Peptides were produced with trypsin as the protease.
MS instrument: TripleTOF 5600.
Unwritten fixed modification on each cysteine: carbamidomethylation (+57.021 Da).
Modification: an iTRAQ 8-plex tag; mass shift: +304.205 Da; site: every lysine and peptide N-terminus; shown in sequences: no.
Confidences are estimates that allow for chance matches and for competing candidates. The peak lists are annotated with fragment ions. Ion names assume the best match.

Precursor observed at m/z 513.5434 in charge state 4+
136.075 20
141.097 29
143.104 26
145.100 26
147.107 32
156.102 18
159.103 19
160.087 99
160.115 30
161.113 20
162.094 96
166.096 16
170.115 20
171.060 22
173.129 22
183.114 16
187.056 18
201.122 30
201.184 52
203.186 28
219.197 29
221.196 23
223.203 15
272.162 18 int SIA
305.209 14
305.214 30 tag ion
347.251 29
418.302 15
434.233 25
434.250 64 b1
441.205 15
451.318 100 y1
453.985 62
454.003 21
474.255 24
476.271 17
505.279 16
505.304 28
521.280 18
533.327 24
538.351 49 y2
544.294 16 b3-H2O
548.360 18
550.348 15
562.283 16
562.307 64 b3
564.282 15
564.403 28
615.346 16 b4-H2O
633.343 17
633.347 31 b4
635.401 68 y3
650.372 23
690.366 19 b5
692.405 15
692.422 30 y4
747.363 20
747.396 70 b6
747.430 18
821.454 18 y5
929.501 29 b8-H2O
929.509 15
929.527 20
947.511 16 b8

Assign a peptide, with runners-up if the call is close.
1) EAGAGGLSIAVEGPSK, probability 99%

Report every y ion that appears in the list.
y1, y2, y3, y4 and y5.

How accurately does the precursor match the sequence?
The theoretical value, m/z 513.5453, yields a relative error of -3.7 ppm.